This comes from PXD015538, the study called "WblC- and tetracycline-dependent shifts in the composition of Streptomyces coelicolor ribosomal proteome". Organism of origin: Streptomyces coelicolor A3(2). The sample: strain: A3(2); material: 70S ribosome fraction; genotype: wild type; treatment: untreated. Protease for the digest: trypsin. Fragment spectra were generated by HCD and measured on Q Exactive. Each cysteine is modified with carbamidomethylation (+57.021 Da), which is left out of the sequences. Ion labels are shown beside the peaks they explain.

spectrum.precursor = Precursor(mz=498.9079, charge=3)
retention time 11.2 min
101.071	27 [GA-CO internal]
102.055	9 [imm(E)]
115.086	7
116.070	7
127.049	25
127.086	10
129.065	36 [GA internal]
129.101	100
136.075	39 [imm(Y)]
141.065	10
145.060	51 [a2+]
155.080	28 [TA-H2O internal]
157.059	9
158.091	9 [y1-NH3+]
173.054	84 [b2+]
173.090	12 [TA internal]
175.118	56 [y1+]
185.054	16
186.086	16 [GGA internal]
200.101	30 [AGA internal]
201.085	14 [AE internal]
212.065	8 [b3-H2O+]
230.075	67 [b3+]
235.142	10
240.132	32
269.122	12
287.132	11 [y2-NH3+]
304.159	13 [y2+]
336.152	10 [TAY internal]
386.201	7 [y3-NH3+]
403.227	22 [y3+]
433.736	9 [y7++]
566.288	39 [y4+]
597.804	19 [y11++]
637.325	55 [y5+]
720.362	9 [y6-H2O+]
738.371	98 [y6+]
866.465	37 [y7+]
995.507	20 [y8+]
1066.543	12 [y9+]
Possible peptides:
* DGGAGAAEKTAYVER (firm, 99%)
Modifications: none
Molecular formula: C62H99N19O24
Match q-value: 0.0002
Protein's organism: Streptomyces coelicolor
Order not fixed by the main ion series: D1-G2, G5-A6